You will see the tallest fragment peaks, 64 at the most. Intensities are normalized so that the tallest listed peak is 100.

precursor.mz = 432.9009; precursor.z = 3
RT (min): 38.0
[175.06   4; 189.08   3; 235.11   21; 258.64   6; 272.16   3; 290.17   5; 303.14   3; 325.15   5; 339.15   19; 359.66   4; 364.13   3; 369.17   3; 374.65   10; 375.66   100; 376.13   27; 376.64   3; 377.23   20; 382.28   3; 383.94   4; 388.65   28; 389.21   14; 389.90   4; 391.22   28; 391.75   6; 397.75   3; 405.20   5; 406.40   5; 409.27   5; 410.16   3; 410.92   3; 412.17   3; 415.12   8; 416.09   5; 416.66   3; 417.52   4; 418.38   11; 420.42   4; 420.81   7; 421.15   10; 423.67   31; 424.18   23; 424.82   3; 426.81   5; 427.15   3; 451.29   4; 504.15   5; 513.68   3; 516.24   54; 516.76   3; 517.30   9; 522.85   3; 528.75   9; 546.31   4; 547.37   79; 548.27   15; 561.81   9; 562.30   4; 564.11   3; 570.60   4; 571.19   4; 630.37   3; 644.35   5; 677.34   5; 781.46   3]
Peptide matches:
  [TMTpro]-LEPHPEDR, probability 99%
Mods: a TMTpro tag on the N-terminus | Theoretical neutral mass: 1295.6795 Da | Precursor mass error: +1.1 ppm | Explained intensity: 46% | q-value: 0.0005 | Protein match: Transcriptional regulator, MarR family (KY5_3616c, A0A291QB09) | Protein positions: 84-91 | Precursor neutral mass: 1295.681 Da | Order taken from the database: P5-E6
Annotated peaks: [(175.06, "y1"), (258.64, "y4(2+)"), (272.16, "y2-H2O"), (290.17, "y2"), (375.66, "y6(2+)"), (391.22, "b4(2+)"), (418.38, "b1"), (516.24, "y4"), (547.37, "b2"), (548.27, "b2 iso1"), (561.81, "b7(2+)"), (644.35, "b3"), (781.46, "b4")]

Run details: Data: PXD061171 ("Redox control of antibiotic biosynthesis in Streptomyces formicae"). The sample material stems from Streptomyces formicae. Enzyme used for proteolysis: trypsin. Tandem mass spectra were obtained on Orbitrap Eclipse by means of CID fragmentation. Fragments were measured at unit resolution, so match them within 0.5 m/z.